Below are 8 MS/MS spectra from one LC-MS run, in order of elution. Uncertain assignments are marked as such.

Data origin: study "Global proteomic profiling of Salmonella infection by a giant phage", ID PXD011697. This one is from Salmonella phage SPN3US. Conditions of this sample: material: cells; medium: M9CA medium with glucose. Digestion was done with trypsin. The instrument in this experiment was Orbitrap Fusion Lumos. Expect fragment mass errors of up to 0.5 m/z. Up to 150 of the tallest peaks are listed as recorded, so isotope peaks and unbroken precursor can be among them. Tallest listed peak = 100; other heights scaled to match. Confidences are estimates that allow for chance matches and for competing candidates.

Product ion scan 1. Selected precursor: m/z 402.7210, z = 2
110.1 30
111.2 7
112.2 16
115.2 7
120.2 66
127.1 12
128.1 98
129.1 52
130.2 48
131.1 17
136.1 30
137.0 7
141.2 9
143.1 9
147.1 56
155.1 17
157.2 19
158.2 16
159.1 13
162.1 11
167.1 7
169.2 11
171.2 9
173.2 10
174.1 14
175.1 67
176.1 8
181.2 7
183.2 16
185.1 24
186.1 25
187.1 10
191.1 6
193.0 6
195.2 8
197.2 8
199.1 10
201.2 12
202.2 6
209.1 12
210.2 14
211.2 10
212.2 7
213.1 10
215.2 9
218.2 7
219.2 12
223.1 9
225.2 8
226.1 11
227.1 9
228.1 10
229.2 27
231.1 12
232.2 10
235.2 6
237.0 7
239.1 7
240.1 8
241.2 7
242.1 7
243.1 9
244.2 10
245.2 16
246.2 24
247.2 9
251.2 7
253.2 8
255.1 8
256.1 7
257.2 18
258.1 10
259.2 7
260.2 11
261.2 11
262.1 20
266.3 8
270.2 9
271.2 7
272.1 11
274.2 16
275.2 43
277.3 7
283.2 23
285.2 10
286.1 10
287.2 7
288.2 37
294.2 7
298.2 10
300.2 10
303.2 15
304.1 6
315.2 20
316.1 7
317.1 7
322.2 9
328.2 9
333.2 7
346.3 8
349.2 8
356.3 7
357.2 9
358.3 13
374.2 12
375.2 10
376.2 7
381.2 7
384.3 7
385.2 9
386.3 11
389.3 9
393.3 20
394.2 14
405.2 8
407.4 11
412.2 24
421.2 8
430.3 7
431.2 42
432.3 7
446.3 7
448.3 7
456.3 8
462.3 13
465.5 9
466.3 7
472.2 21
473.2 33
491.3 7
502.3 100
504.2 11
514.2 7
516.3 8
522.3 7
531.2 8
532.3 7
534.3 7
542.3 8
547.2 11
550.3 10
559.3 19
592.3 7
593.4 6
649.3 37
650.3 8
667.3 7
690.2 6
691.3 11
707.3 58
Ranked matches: not identified

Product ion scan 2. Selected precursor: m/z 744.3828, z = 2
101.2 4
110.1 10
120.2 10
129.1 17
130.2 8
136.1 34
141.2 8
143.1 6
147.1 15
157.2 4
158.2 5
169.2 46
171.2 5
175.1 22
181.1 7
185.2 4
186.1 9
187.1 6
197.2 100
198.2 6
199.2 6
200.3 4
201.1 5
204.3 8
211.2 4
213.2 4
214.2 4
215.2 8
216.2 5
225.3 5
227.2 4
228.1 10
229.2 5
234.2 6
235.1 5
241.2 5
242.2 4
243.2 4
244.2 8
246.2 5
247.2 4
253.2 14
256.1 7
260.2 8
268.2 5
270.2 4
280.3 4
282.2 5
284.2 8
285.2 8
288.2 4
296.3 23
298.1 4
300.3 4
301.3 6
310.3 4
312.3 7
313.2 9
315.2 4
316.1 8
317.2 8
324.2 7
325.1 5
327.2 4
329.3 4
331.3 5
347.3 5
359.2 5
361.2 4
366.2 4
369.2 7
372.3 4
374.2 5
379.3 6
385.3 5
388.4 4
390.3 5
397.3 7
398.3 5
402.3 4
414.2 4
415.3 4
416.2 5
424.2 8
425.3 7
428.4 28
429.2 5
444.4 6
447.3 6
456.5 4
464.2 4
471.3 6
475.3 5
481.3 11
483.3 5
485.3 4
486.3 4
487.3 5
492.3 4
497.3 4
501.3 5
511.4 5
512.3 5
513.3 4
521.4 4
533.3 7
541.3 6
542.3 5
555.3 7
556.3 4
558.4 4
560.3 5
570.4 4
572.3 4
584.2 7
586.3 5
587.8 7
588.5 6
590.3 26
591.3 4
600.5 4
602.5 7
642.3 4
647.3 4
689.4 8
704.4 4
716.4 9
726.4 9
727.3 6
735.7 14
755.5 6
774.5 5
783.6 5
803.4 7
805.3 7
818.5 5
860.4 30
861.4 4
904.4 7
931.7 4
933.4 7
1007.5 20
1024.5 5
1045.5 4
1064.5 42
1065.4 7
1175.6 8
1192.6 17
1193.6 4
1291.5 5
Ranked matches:
  [Delta:H(2)C(2)]-VAVQGFGNVGSEAAR (85%)
  other (15%)
Ion assignments: 120.2 = imm F; 158.2 = y1-NH3; 169.2 = a2; 175.1 = y1; 197.2 = b2; 228.1 = y2-H2O; 246.2 = y2; 268.2 = a3; 296.3 = b3; 317.2 = y3; 424.2 = b4; 464.2 = b5-NH3; 481.3 = b5; 533.3 = y5; 572.3 = y6-H2O; 590.3 = y6; 591.3 = y6 isotope; 689.4 = y7; 735.7 = p-H2O^2; 803.4 = y8; 860.4 = y9; 861.4 = y9 isotope; 1007.5 = y10; 1024.5 = b11-H2O; 1064.5 = y11; 1065.4 = y11 isotope; 1175.6 = y12-NH3; 1192.6 = y12; 1193.6 = y12 isotope

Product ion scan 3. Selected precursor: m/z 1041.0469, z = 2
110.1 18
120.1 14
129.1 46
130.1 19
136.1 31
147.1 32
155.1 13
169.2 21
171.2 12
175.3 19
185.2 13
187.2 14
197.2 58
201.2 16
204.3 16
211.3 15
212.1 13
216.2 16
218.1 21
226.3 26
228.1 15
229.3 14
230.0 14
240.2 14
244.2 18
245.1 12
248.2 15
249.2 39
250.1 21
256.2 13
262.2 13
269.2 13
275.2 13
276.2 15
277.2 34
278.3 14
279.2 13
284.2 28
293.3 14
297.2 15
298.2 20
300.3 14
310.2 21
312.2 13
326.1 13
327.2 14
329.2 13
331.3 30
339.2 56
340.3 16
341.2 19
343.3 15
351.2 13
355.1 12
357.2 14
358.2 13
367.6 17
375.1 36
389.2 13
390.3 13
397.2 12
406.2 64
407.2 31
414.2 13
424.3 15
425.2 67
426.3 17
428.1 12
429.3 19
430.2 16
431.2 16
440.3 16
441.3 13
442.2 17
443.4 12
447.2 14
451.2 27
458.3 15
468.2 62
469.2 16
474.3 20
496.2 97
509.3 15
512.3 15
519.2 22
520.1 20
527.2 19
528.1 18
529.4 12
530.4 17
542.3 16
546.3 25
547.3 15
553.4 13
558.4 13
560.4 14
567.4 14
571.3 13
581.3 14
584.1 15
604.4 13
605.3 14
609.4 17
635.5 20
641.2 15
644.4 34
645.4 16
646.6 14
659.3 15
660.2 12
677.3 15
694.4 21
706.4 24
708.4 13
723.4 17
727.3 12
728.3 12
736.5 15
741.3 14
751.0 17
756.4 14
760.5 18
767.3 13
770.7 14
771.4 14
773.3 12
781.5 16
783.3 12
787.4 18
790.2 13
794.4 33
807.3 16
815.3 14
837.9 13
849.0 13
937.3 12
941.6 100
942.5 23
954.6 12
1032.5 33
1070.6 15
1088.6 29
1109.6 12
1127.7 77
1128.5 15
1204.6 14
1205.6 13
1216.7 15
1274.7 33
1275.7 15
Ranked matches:
  [Delta:H(2)C(2)]-VAIDAINAAGAPHC[Carbamidomethyl]FLSVTK (90%)
Ion assignments: 110.1 = imm H; 120.1 = imm F; 129.1 = y1-H2O; 147.1 = y1; 169.2 = a2; 197.2 = b2; 248.2 = y2; 310.2 = b3; 329.2 = y3-H2O; 397.2 = a4; 425.2 = b4; 426.3 = b4 isotope; 496.2 = b5; 547.3 = y5; 609.4 = b6; 644.4 = y12^2; 694.4 = y6; 706.4 = b7-NH3; 723.4 = b7; 794.4 = b8; 1032.5 = p-H2O^2; 1088.6 = y9; 1216.7 = y11

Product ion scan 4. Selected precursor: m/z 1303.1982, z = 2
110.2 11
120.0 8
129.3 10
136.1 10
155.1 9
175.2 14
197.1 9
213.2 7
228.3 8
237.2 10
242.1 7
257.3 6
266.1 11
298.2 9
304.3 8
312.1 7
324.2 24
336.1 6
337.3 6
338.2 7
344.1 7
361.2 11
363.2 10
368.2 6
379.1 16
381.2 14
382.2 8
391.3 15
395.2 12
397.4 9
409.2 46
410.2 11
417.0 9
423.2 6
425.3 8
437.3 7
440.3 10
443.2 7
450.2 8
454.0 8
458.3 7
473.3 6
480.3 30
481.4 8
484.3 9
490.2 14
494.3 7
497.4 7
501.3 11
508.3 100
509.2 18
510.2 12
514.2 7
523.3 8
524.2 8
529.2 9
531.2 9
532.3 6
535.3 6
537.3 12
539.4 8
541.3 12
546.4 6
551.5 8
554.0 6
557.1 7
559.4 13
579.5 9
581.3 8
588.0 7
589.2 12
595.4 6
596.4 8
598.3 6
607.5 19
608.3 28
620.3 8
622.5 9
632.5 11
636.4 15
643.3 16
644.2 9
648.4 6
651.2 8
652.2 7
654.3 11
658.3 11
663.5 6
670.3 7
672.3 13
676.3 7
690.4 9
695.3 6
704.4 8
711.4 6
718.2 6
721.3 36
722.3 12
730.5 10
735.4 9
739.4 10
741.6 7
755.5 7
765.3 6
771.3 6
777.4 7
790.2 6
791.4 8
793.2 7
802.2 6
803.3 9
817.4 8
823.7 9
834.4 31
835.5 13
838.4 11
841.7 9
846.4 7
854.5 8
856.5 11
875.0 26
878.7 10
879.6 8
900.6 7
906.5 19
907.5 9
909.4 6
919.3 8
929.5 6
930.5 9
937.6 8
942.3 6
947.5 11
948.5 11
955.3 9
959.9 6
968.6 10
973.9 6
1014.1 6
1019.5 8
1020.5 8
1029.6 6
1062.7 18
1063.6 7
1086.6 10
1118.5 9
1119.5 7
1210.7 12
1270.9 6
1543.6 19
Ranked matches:
  ALSHVVNILDPDVIVLGGGMSNVER isolated at M+1 (99%)
Ion assignments: 110.2 = imm H; 175.2 = y1; 304.3 = y2; 381.2 = a4; 391.3 = b4-H2O; 409.2 = b4; 410.2 = b4 isotope; 480.3 = a5; 490.2 = b5-H2O; 508.3 = b5; 509.2 = b5 isotope; 579.5 = a6; 607.5 = b6; 704.4 = b7-NH3; 721.3 = b7; 722.3 = b7 isotope; 735.4 = y6; 817.4 = b8-NH3; 834.4 = b8; 835.5 = b8 isotope; 906.5 = y9; 907.5 = y9 isotope; 929.5 = b9-H2O; 930.5 = b9-NH3; 947.5 = b9; 1019.5 = y10; 1062.7 = b10; 1063.6 = b10 isotope; 1118.5 = y11; 1119.5 = y11 isotope; 1210.7 = y23^2

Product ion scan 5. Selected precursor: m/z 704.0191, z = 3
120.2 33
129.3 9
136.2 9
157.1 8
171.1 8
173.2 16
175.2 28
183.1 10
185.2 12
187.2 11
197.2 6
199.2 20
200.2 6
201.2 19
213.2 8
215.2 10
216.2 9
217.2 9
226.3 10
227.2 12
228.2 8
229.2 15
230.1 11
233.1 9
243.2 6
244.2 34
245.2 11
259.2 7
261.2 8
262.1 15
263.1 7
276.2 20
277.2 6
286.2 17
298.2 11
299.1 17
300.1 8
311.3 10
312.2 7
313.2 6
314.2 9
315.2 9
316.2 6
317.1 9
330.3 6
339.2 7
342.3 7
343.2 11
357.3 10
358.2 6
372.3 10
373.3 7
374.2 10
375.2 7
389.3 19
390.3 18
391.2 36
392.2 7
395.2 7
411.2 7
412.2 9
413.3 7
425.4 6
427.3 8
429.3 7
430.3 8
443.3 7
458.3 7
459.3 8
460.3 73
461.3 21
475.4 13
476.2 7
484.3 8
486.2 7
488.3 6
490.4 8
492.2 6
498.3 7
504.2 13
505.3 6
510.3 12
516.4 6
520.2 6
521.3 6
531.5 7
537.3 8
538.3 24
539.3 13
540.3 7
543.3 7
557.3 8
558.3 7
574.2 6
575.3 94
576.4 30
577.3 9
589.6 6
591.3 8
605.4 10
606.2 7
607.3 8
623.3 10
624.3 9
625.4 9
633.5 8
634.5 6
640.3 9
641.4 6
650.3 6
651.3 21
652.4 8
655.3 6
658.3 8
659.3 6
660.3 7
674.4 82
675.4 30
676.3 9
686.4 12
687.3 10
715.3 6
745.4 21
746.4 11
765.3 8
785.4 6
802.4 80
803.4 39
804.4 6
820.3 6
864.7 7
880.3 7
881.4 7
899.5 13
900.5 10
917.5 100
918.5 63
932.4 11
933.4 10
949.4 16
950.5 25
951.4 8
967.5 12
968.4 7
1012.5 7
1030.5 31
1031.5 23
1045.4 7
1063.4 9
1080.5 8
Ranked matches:
  FNQ[Deamidated]FINDSLLDGAVDALTR (90%)
Ion assignments: 120.2 = imm F; 157.1 = y1-H2O; 175.2 = y1; 244.2 = b2-H2O; 259.2 = y2-NH3; 262.1 = b2; 276.2 = y2; 372.3 = y3-NH3; 374.2 = b3-NH3; 389.3 = y3; 391.2 = b3; 392.2 = b3 isotope; 443.3 = y4-NH3; 459.3 = y9^2; 460.3 = y4; 461.3 = y4 isotope; 520.2 = b4-H2O; 538.3 = b4; 557.3 = y5-H2O; 575.3 = y5; 576.4 = y5 isotope; 623.3 = a5; 651.3 = b5; 652.4 = b5 isotope; 674.4 = y6; 675.4 = y6 isotope; 745.4 = y7; 746.4 = y7 isotope; 765.3 = b6; 785.4 = y8-NH3; 802.4 = y8; 803.4 = y8 isotope; 880.3 = b7; 917.5 = y9; 918.5 = y9 isotope; 949.4 = b8-H2O; 967.5 = b8; 968.4 = b8 isotope; 1030.5 = y10; 1031.5 = y10 isotope; 1080.5 = b9

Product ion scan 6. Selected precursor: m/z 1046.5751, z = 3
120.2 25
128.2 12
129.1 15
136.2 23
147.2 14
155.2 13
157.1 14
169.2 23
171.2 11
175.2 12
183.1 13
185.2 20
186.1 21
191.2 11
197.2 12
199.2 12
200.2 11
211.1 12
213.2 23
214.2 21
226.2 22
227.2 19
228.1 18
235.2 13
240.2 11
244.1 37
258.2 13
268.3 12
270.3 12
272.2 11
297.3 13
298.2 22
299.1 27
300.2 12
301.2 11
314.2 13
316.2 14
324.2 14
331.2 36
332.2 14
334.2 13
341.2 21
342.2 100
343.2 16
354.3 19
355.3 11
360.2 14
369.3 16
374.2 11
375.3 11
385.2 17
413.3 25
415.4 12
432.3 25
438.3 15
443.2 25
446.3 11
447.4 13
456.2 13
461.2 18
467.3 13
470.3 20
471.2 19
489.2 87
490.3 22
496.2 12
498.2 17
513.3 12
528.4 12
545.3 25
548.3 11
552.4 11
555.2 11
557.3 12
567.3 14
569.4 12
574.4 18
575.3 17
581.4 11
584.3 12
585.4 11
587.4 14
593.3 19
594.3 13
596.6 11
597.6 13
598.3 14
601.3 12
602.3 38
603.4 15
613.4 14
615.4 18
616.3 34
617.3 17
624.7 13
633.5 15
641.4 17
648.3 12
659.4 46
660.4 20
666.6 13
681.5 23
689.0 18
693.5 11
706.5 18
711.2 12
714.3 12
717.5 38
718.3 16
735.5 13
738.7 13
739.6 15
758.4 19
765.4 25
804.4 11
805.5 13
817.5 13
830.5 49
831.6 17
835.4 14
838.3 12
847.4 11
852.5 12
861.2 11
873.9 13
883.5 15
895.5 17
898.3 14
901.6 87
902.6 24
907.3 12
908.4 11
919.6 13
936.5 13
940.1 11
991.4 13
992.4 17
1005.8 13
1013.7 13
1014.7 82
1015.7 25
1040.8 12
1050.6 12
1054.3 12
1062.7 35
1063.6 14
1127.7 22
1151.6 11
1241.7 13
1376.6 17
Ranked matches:
  [Acetyl]-LGEFIGVPHVLTTTSGSSANLLALTALTSPK (90%)
Ion assignments: 120.2 = imm F; 128.2 = a1; 129.1 = y1-H2O; 147.2 = y1; 185.2 = a2; 213.2 = b2; 226.2 = y2-H2O; 244.1 = y2; 314.2 = a3 or y3-NH3; 324.2 = b3-H2O; 331.2 = y3; 342.2 = b3; 432.3 = y4; 489.2 = b4; 490.3 = b4 isotope; 545.3 = y5; 584.3 = b5-H2O; 598.3 = y6-H2O; 602.3 = b5; 603.4 = b5 isotope; 616.3 = y6; 617.3 = y6 isotope; 641.4 = b6-H2O; 659.4 = b6; 660.4 = b6 isotope; 717.5 = y7; 718.3 = y7 isotope; 758.4 = b7; 830.5 = y8; 831.6 = y8 isotope; 901.6 = y9; 902.6 = y9 isotope; 1014.7 = y10; 1015.7 = y10 isotope; 1062.7 = b21^2; 1127.7 = y11; 1241.7 = y12

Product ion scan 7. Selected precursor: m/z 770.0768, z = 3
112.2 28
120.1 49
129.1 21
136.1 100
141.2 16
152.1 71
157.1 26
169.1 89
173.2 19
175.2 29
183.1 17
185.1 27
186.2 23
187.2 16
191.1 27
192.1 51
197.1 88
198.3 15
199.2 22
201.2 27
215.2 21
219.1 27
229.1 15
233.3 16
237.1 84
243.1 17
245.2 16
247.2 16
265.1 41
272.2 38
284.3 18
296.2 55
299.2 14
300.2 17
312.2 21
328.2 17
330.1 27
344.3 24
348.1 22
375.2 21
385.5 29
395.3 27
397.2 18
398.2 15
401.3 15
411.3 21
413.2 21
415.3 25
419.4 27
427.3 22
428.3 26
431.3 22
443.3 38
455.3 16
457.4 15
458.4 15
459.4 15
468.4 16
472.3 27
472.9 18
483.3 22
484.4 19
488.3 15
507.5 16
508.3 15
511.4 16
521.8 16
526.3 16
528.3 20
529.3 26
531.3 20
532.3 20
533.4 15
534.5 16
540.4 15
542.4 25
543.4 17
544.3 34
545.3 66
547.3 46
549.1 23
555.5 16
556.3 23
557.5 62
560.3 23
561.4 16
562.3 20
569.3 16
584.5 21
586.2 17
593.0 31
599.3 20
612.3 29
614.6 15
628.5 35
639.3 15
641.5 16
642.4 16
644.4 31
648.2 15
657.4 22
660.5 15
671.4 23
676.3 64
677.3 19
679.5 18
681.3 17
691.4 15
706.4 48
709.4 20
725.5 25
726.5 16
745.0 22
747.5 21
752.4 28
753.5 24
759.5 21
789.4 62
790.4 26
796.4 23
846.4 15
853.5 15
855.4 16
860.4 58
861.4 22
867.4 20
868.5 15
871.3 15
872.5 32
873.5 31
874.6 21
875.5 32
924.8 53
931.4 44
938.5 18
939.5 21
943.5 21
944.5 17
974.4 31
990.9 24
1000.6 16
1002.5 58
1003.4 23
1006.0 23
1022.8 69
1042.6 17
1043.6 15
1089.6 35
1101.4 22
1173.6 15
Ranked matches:
  YTPVVFIMK[Carbamidomethyl]AVAAALEQM[Oxidation]PR (70%)
  other (30%)
Ion assignments: 120.1 = imm F; 136.1 = imm Y; 157.1 = y1-H2O; 175.2 = y1; 237.1 = a2; 265.1 = b2; 272.2 = y2; 443.3 = b4-H2O; 547.3 = y4; 560.3 = b5; 676.3 = y5; 677.3 = y5 isotope; 679.5 = y12^2; 745.0 = y13^2; 789.4 = y6; 790.4 = y6 isotope; 860.4 = y7; 861.4 = y7 isotope; 924.8 = y16^2; 931.4 = y8; 974.4 = y17^2; 1002.5 = y9; 1003.4 = y9 isotope; 1022.8 = y18^2

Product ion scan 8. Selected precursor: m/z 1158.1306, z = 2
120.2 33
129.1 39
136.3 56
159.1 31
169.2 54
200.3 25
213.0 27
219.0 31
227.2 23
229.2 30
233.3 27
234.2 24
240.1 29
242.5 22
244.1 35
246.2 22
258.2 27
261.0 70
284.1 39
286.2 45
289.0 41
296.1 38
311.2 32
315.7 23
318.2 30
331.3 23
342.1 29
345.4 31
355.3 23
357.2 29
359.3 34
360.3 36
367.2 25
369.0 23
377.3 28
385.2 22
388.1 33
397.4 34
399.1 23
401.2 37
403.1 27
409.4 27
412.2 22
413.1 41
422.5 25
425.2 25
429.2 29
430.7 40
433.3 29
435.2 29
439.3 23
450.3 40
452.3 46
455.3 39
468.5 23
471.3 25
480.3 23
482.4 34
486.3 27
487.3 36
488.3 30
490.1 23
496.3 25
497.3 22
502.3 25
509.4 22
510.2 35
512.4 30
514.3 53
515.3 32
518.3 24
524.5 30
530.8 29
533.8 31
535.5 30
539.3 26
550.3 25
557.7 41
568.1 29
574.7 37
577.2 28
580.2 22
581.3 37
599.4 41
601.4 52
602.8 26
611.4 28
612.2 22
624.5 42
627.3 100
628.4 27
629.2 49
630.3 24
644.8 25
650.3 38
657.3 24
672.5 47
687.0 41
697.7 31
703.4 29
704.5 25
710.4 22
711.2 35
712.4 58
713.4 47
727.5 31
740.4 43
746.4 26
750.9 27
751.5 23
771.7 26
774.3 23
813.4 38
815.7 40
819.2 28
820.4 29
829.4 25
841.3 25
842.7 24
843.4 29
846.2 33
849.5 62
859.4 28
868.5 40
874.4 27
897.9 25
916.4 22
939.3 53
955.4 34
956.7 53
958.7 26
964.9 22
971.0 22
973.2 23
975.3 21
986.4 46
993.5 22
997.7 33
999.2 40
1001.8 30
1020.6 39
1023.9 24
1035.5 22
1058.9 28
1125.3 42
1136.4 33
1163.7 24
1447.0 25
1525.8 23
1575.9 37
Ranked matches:
  SMTGHLLGAAGAVESIFSILALR isolated at M+1 (99%)
Ion assignments: 120.2 = imm F; 219.0 = b2; 359.3 = y3; 377.3 = b4; 486.3 = a5; 496.3 = b5-H2O; 514.3 = b5; 624.5 = y11^2; 627.3 = b6; 628.4 = b6 isotope; 672.5 = y6; 740.4 = b7; 868.5 = b9; 1447.0 = y14